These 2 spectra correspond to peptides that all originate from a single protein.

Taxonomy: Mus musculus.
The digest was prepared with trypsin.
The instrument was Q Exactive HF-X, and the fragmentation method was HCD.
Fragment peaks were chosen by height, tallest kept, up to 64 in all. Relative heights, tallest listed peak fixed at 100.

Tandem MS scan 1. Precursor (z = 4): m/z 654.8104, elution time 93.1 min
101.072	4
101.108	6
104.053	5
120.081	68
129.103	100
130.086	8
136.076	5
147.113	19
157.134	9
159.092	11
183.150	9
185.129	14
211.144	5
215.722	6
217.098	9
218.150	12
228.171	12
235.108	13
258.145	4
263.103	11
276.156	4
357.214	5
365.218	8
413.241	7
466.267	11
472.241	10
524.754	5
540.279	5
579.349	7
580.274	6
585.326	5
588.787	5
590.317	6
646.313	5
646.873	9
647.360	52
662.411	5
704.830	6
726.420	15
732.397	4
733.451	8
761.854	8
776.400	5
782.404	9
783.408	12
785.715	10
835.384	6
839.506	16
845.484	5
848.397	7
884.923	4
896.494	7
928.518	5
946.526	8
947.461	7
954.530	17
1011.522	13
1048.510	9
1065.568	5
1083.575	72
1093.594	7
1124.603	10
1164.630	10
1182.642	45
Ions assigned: 129.10 -> y1-H2O; 120.08 -> imm. F; 147.11 -> y1; 235.11 -> a2; 159.09 -> imm. W; 263.10 -> b2; 472.24 -> y8-H2O^2; 1048.51 -> y9; 761.85 -> y13^2; 130.09 -> y1-NH3; 848.40 -> b7; 947.46 -> b8; 704.83 -> y12^2; 590.32 -> y5; 835.38 -> y14^2; 580.27 -> y10-NH3^2; 101.11 -> imm. K; 776.40 -> y6; 104.05 -> imm. M; 524.75 -> y9^2; 588.79 -> y10^2; 646.31 -> b11-H2O^2; 258.15 -> y2-H2O; 101.07 -> imm. Q; 884.92 -> y15^2; 276.16 -> y2
Rank 1: FDGWDKVVFNTMQSGQWGKEEK
Assignment confidence: 0.99
Alternatives: none close

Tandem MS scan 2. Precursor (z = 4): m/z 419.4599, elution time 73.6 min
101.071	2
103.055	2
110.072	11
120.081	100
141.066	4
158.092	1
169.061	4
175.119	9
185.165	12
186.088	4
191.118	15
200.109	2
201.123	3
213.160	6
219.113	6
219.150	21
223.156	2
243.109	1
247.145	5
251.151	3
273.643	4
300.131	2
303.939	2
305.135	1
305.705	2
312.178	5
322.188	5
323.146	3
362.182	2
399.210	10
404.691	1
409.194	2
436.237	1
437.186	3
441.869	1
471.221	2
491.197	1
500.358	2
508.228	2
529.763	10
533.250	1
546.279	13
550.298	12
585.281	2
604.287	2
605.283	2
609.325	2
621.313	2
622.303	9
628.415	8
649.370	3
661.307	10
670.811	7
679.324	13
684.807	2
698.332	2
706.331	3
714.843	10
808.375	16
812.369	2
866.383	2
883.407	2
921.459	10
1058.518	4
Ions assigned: 120.08 -> imm. F; 219.15 -> a2; 808.38 -> y6; 191.12 -> FA-CO internal; 679.32 -> y11^2; 546.28 -> y4; 110.07 -> imm. H; 399.21 -> y3; 714.84 -> y12^2; 661.31 -> y5; 921.46 -> y7; 529.76 -> y8^2; 175.12 -> y1; 622.30 -> y10^2; 670.81 -> y11-NH3^2; 219.11 -> FA internal; 312.18 -> y2; 247.15 -> b2; 1058.52 -> y8; 186.09 -> AN internal; 273.64 -> y4^2; 323.15 -> GQH internal; 706.33 -> y12-NH3^2; 251.15 -> HL internal; 585.28 -> y9-NH3^2; 200.11 -> y3^2; 223.16 -> HL-CO internal; 101.07 -> imm. Q; 300.13 -> NGQ internal; 404.69 -> y6^2; 158.09 -> y1-NH3; 243.11 -> ANG internal
Rank 1: VFANGQHLFDFSHR
Assignment confidence: 0.99
Alternatives: none close

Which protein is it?
Galectin-4 (Lgals4, Q8K419).

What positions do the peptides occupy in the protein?
FDGWDKVVFNTMQSGQWGKEEK (68-89), VFANGQHLFDFSHR (290-303).

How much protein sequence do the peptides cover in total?
The peptides include 36 of the 326 residues of the protein (11%).